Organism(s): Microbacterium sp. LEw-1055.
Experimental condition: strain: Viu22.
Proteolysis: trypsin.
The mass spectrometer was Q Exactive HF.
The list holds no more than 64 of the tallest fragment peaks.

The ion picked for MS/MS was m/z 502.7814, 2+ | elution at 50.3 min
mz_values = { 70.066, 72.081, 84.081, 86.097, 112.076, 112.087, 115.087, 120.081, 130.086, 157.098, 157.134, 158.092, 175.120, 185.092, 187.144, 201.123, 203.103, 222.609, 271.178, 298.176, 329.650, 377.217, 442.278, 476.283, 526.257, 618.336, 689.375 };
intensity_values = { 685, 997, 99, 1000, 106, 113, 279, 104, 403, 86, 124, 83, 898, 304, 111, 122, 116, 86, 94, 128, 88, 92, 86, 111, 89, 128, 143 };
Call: TTLAAMAVAR
Conf.: probable, 90%
Modifications: none | Chemical formula: C42H77N13O13S | Theoretical neutral mass: 1003.5485 Da | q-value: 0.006 | Neutral mass: 1003.548 Da
Identified fragments: 86.097 (immonium L/I), 72.081 (immonium V), 175.120 (y1), 185.092 (b2-H2O), 689.375 (y7), 298.176 (b3-H2O), 618.336 (y6), 203.103 (b2), 112.087 (immonium R-NH3), 158.092 (y1-NH3)